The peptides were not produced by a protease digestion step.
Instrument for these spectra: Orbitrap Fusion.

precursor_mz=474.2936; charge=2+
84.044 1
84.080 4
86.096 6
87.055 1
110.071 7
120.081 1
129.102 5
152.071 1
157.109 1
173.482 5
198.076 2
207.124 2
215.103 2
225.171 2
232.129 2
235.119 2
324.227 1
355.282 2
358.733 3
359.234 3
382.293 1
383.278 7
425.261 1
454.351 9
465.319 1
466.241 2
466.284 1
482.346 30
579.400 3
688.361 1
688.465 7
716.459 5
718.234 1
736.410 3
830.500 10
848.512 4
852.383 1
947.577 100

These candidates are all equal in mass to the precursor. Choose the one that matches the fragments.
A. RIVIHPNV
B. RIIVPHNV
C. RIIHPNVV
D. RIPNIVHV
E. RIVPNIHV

Selected: B, RIIVPHNV. The counts of b and y ions that match are 6 for A, 8 for B, 2 for C, 1 for D and 1 for E.

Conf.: 0.99
Fragment ions:
- 86.096: immonium L/I
- 87.055: immonium N
- 110.071: immonium H
- 215.103: y2-NH3
- 232.129: y2
- 355.282: a3
- 358.733: b6++
- 383.278: b3
- 454.351: a4
- 465.319: b4-NH3
- 466.241: y4
- 482.346: b4
- 579.400: b5
- 688.465: a6
- 716.459: b6
- 830.500: b7
- 947.577: p